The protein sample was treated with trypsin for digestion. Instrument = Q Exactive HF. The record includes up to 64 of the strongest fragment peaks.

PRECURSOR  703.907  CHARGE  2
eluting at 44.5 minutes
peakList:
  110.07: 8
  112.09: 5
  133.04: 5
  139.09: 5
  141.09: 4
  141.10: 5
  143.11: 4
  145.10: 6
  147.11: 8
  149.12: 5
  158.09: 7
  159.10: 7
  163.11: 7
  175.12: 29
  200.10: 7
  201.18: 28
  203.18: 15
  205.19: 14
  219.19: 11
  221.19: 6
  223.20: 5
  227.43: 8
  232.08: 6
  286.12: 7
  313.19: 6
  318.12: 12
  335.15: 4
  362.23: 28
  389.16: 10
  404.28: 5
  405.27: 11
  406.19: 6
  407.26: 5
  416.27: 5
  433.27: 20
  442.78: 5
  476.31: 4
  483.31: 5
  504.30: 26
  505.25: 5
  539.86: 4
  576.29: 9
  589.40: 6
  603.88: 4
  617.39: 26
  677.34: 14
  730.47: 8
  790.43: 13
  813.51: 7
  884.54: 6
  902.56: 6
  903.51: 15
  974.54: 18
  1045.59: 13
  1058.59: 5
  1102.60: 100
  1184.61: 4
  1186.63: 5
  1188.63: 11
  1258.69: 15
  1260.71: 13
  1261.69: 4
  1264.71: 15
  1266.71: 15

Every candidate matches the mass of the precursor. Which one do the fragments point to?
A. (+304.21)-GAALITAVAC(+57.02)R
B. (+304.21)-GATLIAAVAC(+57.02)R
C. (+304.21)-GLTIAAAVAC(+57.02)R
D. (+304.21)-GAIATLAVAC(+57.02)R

A

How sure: near certain
Annotation:
imm(R-NH3) 112.09
imm(C(cam)) 133.04
y1-NH3 158.09
y1 175.12
internal AC(+57.02) 232.08
y2-NH3 318.12
y2 335.15
b1 362.23
y3-NH3 389.16
a2 405.27
y3 406.19
b2 433.27
a3 476.31
b3 504.30
y4 505.25
y5 576.29
a4 589.40
b4 617.39
y6 677.34
b5 730.47
y7 790.43
b6-H2O 813.51
b7-H2O 884.54
b7 902.56
y8 903.51
y9 974.54
y10 1045.59